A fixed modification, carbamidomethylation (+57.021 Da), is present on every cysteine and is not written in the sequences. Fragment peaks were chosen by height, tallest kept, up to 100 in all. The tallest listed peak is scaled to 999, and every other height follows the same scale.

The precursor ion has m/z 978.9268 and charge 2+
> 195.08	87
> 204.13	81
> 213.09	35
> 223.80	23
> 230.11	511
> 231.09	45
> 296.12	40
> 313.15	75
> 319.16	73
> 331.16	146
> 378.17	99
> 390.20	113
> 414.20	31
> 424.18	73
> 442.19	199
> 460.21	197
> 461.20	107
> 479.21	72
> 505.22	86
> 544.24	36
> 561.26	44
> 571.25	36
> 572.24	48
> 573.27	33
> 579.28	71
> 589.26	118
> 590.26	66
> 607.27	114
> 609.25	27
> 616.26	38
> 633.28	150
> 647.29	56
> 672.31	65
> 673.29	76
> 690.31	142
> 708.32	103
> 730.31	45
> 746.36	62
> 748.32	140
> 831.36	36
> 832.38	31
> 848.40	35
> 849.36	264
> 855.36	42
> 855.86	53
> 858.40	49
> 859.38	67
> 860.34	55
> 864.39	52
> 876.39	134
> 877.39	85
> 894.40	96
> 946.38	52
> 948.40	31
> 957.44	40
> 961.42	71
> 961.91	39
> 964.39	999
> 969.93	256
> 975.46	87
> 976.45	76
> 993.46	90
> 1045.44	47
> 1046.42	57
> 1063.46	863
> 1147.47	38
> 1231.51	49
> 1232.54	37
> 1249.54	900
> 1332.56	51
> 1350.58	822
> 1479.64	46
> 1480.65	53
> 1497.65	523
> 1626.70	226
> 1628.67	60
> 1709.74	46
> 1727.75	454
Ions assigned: y2 (204.13), b2-NH3 (213.09), b2 (230.11), b3-H2O (313.15), y3 (319.16), b3 (331.16), internal TEF (378.17), y4 (390.20), b4-H2O (442.19), b4 (460.21), internal TEFT (479.21), y5 (505.22), a5 (579.28), b5-H2O (589.26), b5 (607.27), y6-NH3 (616.26), y6 (633.28), b6-H2O (690.31), b6 (708.32), y7-H2O (730.31), y7 (748.32), y8-H2O (831.36), y8 (849.36), y15-H2O(2+) (855.36), y15-NH3(2+) (855.86), b7-H2O (876.39), b7-NH3 (877.39), b7 (894.40), y9-H2O (946.38), y9 (964.39), prec-H2O(2+) (969.93), b8-H2O (975.46), b8-NH3 (976.45), b8 (993.46), y10-H2O (1045.44), y10-NH3 (1046.42), y10 (1063.46), y11-H2O (1231.51), y11 (1249.54), y12-H2O (1332.56), y12 (1350.58), y13-H2O (1479.64), y13-H2O M+1 (1480.65), y13 (1497.65), y14 (1626.70), y15-H2O (1709.74), y15 (1727.75)
Likeliest peptide: TQTEFTWVDTDQDADGK
Confidence in the match: 0.99
Also possible: none
Modifications: none | Elemental formula: C83H121N21O34 | Calculated mass: 1955.8385 Da | Intensity explained: 85% | Taxon: Ferrimicrobium acidiphilum

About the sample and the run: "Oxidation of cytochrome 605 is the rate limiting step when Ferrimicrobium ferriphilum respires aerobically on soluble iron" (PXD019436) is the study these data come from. The sample originates from Ferrimicrobium acidiphilum DSM 19497. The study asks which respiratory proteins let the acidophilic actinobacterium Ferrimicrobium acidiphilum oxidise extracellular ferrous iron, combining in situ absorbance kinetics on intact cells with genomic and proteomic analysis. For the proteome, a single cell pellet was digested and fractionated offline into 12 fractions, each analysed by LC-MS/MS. Sample details: strain: DSM 19497; material: cells. The digest was prepared with trypsin. Run on Orbitrap Fusion, fragmented with HCD.